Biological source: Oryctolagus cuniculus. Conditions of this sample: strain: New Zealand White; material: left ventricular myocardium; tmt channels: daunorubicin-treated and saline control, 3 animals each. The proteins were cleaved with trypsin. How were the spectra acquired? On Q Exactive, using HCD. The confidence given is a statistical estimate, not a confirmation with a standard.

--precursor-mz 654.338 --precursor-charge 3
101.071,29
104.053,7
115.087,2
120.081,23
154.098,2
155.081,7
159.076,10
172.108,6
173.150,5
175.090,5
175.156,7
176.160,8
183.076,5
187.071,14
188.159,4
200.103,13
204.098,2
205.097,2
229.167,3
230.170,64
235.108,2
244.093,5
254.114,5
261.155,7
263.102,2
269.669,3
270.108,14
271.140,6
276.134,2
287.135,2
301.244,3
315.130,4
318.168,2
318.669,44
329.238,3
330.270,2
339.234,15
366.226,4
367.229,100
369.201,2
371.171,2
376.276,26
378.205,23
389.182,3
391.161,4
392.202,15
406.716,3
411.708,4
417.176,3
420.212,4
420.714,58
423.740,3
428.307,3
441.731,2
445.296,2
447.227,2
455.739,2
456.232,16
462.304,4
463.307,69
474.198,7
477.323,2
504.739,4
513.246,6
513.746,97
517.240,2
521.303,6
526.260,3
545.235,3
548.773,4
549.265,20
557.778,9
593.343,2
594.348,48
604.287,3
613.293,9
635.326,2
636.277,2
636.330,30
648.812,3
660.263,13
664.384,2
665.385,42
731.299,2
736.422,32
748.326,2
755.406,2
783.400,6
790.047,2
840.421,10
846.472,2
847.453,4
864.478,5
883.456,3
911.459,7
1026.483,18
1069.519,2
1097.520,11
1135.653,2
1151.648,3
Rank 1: (tmt)-HPGDFGADAQAAMSK(tmt), very high
Modified residues: a TMT 6/10/11-plex tag on the N-terminus and a TMT 6/10/11-plex tag on K15
Chemical formula: C79[13C]8H135N21[15N]2O26S
Bonds covered: 13 of 14
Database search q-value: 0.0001
Protein: Myoglobin (MB, P02170)
What each peak is:
mz,ion
367.229,b1
513.746,b8++
463.307,y2
230.170,cleaved tag
420.714,b6++
594.348,y3
318.669,b4++
665.385,y4
736.422,y5
636.330,b4
101.071,Imm-Q
376.276,y1
120.081,Imm-F
549.265,b9++
1026.483,b8
456.232,b7++
339.234,a1
392.202,b5++
270.108,int(PGD)
187.071,int(AD)
200.103,int(AQ)
1097.520,b9
159.076,int(AD-CO)
840.421,b6
613.293,b10++
155.081,int(PG)
104.053,Imm-M
474.198,int(PGDFG)
261.155,b3++
911.459,b7
172.108,int(AQ-CO)
521.303,b3
271.140,int(AQA)
783.400,b5
244.093,int(GAD)
864.478,y6
847.453,y6-NH3
411.708,b6-H2O++
391.161,int(DFGA)
315.130,int(DAQ)
504.739,b8-H2O++
545.235,int(PGDFGA)
417.176,int(PGDF)
648.812,b11++
883.456,a7
423.740,y6-H2O++
604.287,b10-H2O++
205.097,int(FG)
755.406,a5
263.102,int(DF)
846.472,y6-H2O
447.227,b7-H2O++
445.296,y2-H2O
235.108,int(DF-CO)
1069.519,a9
276.134,int(FGA)